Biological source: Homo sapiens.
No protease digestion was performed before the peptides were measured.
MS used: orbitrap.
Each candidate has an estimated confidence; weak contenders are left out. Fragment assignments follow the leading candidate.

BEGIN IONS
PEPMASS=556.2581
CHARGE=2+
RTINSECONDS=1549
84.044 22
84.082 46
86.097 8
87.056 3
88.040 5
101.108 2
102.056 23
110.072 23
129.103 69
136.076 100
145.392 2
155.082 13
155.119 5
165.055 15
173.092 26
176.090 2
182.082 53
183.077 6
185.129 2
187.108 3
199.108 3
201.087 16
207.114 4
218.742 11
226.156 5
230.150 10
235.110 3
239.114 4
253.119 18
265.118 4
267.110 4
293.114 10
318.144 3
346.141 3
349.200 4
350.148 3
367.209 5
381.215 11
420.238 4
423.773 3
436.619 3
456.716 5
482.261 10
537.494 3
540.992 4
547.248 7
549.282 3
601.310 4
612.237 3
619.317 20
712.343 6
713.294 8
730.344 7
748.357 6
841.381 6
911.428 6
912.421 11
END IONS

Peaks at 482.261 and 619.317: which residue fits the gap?
Difference 137.056, in line with histidine (H) (residue mass 137.059).

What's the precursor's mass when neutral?
By the relation M = (m/z − 1.00728) × 2, M is 1110.502 Da.

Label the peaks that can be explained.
{"E-H2O immonium": 84.044, "K-NH3 immonium": 84.082, "K immonium": 101.108, "a1": 102.056, "H immonium": 110.072, "Y immonium": 136.076, "a2": 173.092, "y1": 182.082, "b2-H2O": 183.077, "b2": 201.087, "int TK": 230.150, "y2-H2O": 235.110, "int HT": 239.114, "y2": 253.119, "int YE-CO": 265.118, "int EH": 267.110, "int YE": 293.114, "b3-H2O": 346.141, "int HTK-H2O": 349.200, "int HTK": 367.209, "y3": 381.215, "b8-H2O++": 456.716, "y4": 482.261, "precursor-H2O++": 547.248, "y5-H2O": 601.310, "b5-H2O": 612.237, "y5": 619.317, "b6-H2O": 713.294, "y6-H2O": 730.344, "y6": 748.357, "b7-H2O": 841.381, "y7": 911.428, "b8-H2O": 912.421}

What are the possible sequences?
EAYEHTKAY
How sure: 99%
Other possibilities: none close